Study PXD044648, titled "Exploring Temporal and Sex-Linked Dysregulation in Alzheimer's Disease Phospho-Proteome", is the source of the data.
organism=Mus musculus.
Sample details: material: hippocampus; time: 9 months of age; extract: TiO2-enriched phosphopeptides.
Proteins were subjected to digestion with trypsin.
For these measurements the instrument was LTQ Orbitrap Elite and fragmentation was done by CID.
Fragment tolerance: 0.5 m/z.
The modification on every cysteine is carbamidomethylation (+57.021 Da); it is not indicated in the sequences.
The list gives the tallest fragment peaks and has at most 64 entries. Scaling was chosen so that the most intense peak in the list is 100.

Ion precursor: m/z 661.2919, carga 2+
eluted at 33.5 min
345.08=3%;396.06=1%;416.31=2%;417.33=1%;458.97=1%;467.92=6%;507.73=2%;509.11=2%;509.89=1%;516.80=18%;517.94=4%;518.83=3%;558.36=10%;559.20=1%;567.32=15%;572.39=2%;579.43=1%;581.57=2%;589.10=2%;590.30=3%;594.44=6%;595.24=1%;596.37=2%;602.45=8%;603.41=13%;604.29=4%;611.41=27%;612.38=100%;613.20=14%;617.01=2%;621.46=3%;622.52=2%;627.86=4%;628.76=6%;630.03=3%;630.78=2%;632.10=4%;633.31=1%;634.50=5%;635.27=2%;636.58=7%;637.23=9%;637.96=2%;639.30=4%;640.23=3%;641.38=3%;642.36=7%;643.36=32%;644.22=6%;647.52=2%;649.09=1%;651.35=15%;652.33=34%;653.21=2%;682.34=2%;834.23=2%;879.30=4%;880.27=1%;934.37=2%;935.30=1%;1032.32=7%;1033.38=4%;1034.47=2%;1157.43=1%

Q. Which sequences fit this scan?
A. TSTPTGHGAS(ph)PTK 0.98

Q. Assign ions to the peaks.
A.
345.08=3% y3;396.06=1% none;416.31=2% none;417.33=1% none;458.97=1% none;467.92=6% none;507.73=2% none;509.11=2% none;509.89=1% none;516.80=18% y10²⁺;517.94=4% none;518.83=3% none;558.36=10% y11-H2O²⁺;559.20=1% none;567.32=15% y11²⁺;572.39=2% none;579.43=1% none;581.57=2% none;589.10=2% none;590.30=3% none;594.44=6% none;595.24=1% none;596.37=2% none;602.45=8% none;603.41=13% none;604.29=4% none;611.41=27% none;612.38=100% prec-H3PO4²⁺;613.20=14% none;617.01=2% none;621.46=3% none;622.52=2% none;627.86=4% none;628.76=6% none;630.03=3% none;630.78=2% none;632.10=4% none;633.31=1% none;634.50=5% none;635.27=2% none;636.58=7% none;637.23=9% none;637.96=2% none;639.30=4% none;640.23=3% none;641.38=3% none;642.36=7% none;643.36=32% none;644.22=6% none;647.52=2% none;649.09=1% none;651.35=15% none;652.33=34% prec-H2O²⁺;653.21=2% none;682.34=2% b7;834.23=2% none;879.30=4% b10-H3PO4;880.27=1% b10-H3PO4 13C;934.37=2% none;935.30=1% none;1032.32=7% y10;1033.38=4% y10 13C;1034.47=2% none;1157.43=1% none

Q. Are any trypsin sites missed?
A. No site was missed.

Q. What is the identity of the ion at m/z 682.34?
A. That peak, m/z 682.34, is b7: the first 7 residues (TSTPTGH), charge 1+.

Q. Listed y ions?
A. y3, y10 and y11.